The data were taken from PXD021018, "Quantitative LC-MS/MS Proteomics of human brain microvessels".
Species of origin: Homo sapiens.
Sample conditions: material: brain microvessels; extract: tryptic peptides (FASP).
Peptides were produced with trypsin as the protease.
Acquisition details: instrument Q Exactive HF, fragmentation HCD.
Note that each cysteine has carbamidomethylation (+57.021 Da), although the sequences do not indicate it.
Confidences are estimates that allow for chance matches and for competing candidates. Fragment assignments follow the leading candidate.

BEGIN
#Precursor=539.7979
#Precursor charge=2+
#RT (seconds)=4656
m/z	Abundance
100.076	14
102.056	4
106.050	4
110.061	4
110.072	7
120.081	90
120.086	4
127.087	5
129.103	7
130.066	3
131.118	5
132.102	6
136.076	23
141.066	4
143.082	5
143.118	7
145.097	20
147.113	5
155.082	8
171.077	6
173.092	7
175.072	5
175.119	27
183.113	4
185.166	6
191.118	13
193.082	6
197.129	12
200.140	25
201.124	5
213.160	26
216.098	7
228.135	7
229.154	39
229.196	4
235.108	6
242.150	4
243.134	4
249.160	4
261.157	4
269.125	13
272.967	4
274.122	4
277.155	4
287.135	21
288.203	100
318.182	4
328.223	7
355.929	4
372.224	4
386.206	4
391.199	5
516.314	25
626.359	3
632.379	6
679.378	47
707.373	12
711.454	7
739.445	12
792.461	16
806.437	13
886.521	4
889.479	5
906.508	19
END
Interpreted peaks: y1 at 175.12; y2 at 288.20; y4 at 516.31; y5 at 679.38; y6 at 792.46; y7 at 906.51; b2 at 173.09; b3 at 287.14; y3-NH3 at 386.21; y7-NH3 at 889.48; b2-H2O at 155.08; b3-H2O at 269.13; a2 at 145.10; int NL-CO at 200.14; int TN at 216.10; int NL at 228.14; int LY-CO at 249.16; int LY at 277.16; int NLY at 391.20; Imm-Y at 136.08
Candidates:
1. ATNLYLDLR: 99%
Modified residues: none | Precursor mass error: -0.6 ppm | Cleavages seen: 6 of 8 | Protein match: EGF domain-specific O-linked N-acetylglucosamine transferase (EOGT, Q5NDL2) | Taxon: Homo sapiens